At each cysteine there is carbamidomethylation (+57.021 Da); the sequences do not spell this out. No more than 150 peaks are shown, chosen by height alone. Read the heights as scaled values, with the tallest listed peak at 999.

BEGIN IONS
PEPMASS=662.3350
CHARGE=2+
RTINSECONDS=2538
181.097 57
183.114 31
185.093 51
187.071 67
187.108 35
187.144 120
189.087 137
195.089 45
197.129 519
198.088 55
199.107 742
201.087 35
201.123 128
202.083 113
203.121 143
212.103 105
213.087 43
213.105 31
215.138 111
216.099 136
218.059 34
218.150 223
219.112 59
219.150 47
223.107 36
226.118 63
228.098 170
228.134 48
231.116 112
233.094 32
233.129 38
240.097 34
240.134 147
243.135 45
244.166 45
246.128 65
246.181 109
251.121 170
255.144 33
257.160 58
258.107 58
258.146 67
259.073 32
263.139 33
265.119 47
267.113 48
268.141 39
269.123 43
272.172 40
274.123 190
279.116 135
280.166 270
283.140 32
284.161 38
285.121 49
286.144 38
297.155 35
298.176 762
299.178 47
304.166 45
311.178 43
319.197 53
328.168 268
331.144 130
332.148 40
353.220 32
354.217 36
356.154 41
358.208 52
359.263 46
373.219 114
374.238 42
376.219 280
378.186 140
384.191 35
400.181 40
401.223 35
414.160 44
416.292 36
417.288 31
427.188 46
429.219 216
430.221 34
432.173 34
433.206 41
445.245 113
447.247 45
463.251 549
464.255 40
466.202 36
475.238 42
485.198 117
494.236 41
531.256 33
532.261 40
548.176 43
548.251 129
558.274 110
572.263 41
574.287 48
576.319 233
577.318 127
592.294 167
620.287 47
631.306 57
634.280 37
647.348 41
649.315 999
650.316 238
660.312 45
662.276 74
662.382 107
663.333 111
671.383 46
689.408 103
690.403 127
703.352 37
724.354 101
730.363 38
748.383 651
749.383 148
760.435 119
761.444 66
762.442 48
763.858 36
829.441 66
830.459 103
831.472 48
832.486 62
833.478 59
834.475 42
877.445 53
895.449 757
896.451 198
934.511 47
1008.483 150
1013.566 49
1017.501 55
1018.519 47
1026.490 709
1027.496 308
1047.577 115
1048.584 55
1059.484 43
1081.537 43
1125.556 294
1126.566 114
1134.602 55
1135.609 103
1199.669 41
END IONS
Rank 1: TPVMFVGESGTAK, 0.99
PTMs: none; Elemental formula: C58H94N14O19S; Intensity explained: 60%; Cleavages seen: 10 of 12; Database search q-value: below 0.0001; Source protein: Dynein heavy chain (LMXM_33_3880, E9B5I1)
Identified fragments: b2-H2O at 181.097, internal GE at 187.071, internal PV at 197.129, b2 at 199.107, y2-NH3 at 201.123, internal VM-CO at 203.121, y2 at 218.150, internal VM at 231.116, internal MF-CO at 251.121, internal MF at 279.116, b3-H2O at 280.166, b3 at 298.176, b3 iso1 at 299.178, internal FVG at 304.166, y3 at 319.197, internal PVM at 328.168, y4-H2O at 358.208, y4 at 376.219, internal VMF at 378.186, a4 at 401.223, b4 at 429.219, b4 iso1 at 430.221, internal FVGE at 433.206, y5-H2O at 445.245, y5 at 463.251, y5 iso1 at 464.255, internal PVMF at 475.238, b5-H2O at 558.274, y6-H2O at 574.287, y6 at 592.294, y7-H2O at 631.306, y7 at 649.315, y7 iso1 at 650.316, y8 at 748.383, y8 iso1 at 749.383, y9-H2O at 877.445, y9 at 895.449, y9 iso1 at 896.451, y10-H2O at 1008.483, y10 at 1026.490, y10 iso1 at 1027.496, y11 at 1125.556, y11 iso1 at 1126.566

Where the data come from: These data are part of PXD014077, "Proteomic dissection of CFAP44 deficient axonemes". Source species: Leishmania mexicana MHOM/GT/2001/U1103. Sample details: strain: MHOM/GT/2001/U1103 Cas9 T7; material: flagellar skeletons (axonemes) of promastigotes; genotype: parental (Cas9 T7); extract: detergent- and salt-insoluble flagellar skeleton fraction. Proteolysis was carried out with trypsin. Note that the data were acquired on Q Exactive with HCD fragmentation.